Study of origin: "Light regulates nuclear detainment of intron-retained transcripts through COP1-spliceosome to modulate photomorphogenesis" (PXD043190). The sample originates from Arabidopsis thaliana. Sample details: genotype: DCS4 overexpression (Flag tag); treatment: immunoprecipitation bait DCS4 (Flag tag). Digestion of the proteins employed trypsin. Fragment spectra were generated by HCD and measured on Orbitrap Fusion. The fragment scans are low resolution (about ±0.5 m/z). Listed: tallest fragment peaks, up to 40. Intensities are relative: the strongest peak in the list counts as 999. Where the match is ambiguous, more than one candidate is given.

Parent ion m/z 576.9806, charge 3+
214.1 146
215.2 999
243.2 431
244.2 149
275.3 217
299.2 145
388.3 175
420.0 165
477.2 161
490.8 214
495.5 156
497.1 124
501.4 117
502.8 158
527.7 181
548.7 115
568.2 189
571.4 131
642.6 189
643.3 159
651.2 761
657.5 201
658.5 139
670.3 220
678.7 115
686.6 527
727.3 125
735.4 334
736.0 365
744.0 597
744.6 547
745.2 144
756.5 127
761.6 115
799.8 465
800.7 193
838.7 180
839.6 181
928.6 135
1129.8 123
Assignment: LEWGNSDQLGQILKK [0.99]
Mods: none
Molecular formula: C77H125N21O24
Error: -0.4 ppm
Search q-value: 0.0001
Precursor neutral mass: 1727.920 Da
Order not fixed by the main ion series: L1-E2, G4-N5, S6-L9, G10-Q11
Fragment ions: 275.3 [y2], 388.3 [y3], 501.4 [y4], 686.6 [y6], 1129.8 [y10], 651.2 [y12^2+], 744.0 [y13^2+], 243.2 [b2], 670.3 [b6-NH3], 215.2 [a2]